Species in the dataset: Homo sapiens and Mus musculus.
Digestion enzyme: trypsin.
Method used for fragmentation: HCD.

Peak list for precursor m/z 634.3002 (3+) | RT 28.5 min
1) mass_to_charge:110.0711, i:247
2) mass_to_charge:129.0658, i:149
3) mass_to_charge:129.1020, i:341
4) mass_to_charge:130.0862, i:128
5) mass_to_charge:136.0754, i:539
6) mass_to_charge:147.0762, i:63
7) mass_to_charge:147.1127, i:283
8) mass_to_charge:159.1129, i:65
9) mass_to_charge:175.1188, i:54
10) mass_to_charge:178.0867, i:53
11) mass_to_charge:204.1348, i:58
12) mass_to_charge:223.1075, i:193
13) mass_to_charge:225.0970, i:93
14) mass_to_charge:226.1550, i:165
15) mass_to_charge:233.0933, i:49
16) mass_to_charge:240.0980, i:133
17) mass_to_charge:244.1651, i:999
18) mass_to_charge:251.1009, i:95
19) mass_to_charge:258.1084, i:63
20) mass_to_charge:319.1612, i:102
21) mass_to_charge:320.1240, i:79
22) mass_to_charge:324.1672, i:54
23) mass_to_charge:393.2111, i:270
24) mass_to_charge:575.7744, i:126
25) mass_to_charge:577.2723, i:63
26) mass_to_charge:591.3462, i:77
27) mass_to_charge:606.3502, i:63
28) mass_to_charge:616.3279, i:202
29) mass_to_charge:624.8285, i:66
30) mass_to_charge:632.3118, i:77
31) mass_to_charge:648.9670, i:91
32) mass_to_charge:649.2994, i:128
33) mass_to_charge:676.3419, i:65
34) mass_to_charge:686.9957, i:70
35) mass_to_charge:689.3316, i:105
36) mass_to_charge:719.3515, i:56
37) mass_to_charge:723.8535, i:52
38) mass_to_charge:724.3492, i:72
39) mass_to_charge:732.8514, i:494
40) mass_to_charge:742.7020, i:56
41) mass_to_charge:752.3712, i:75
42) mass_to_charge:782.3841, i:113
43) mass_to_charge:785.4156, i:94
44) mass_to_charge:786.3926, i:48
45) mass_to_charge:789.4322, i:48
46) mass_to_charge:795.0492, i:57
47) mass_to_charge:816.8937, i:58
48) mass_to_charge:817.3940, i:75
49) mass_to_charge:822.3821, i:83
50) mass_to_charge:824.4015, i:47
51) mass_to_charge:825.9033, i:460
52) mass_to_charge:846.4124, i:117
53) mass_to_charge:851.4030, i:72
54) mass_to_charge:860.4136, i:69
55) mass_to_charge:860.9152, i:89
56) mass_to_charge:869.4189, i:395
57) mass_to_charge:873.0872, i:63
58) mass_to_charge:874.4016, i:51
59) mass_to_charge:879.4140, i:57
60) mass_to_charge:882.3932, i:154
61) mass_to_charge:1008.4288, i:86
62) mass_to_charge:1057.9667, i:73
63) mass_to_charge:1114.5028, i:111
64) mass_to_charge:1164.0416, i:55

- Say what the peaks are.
  - H immonium, 110.0711
- Y immonium, 136.0754
- y1, 175.1188
- a2, 223.1075
- b2-18, 233.0933
- b2, 251.1009
- b3-18, 320.1240
- y6(2+), 393.2111
- y9(2+), 575.7744
- y10(2+), 632.3118
- y11(2+), 689.3316
- y12-18(2+), 723.8535
- y12-18(2+) iso1, 724.3492
- y12(2+), 732.8514
- y13(2+), 782.3841
- y6, 785.4156
- y14-18(2+), 816.8937
- y14-17(2+), 817.3940
- y14(2+), 825.9033
- y15-18(2+), 860.4136
- y15-18(2+) iso1, 860.9152
- y15(2+), 869.4189

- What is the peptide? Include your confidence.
  YSSVSNIYSDHRYGPR (0.99)

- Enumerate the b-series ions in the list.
  b2.